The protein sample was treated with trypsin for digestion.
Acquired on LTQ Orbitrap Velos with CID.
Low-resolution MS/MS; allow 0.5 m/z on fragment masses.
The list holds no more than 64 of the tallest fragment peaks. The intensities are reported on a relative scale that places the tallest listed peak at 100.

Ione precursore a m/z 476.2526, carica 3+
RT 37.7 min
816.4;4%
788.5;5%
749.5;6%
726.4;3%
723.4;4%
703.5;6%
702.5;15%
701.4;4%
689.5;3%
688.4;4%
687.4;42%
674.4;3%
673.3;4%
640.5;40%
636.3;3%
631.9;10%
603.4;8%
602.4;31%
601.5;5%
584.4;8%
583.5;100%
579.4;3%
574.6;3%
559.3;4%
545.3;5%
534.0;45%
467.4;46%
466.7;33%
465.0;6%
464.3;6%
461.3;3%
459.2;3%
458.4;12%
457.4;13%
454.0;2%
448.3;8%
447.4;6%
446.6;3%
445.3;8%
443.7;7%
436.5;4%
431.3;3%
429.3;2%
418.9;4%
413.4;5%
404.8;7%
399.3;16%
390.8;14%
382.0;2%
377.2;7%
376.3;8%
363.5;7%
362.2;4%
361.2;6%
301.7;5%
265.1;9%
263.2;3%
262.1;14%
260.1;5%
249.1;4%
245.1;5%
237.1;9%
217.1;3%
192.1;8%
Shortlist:
1. FNVIHDVGANNVK (almost certain)
Formula: C63H99N19O19
Calculated monoisotopic mass: 1425.7365 Da
Share of listed intensity explained: 42%
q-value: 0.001
Ion assignments:
583.5	y11++
534.0	y10++
640.5	y12++
602.4	y6
262.1	b2
457.4	b4-NH3 or y4-NH3
631.9	b12-H2O++ or y12-NH3++
603.4	y6 isotope
361.2	b3
545.3	y5
701.4	y7
816.4	y8
726.4	b6